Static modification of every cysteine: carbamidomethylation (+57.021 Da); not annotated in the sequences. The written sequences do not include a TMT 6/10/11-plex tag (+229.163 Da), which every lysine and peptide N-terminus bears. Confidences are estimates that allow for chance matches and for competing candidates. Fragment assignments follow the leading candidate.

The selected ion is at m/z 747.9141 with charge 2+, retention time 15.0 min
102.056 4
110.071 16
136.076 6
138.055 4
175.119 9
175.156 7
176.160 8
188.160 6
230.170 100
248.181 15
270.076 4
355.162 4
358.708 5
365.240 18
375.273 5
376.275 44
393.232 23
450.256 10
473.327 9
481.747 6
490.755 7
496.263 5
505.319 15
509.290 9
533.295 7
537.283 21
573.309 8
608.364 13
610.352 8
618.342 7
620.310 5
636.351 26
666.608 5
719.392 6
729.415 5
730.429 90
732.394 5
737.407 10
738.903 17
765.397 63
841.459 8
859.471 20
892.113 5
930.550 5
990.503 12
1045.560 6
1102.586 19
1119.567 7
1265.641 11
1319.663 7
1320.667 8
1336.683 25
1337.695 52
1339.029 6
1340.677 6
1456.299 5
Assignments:
376.275  y1 +K
505.319  y2 +E
730.429  y4 +PQ
859.471  y5 +E
1045.560  y7 +SV
1102.586  y8 +G
393.232  b1 +Y
450.256  b2 +G
537.283  b3 +S
636.351  b4 +V
765.397  b5 +E
990.503  b7 +PQ
1119.567  b8 +E
841.459  y5-H2O
618.342  b4-H2O
365.240  a1
509.290  a3
608.364  a4
737.407  a5
738.903  prec-H2O(2+)
355.162  int(EPQ)
102.056  imm. E
136.076  imm. Y
230.170  tag ion
Top hit: YGSVEPQEK (almost certain)
Modified residues: only the fixed ones | Intensity explained: 66% | Backbone bonds with an ion: 7 of 8 | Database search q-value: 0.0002 | Taxon: Gallus gallus | Neutral mass: 1493.814 Da | Residues the ladder does not order: P6-Q7

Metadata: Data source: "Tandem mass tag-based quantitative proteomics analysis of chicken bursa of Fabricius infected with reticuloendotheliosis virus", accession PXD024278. Derived from Gallus gallus. Sample conditions: strain: specific-pathogen-free chicken; material: bursa of Fabricius; fraction: 5. Digestion enzyme: trypsin. The mass spectrometer used was Q Exactive Plus, with HCD as the fragmentation method.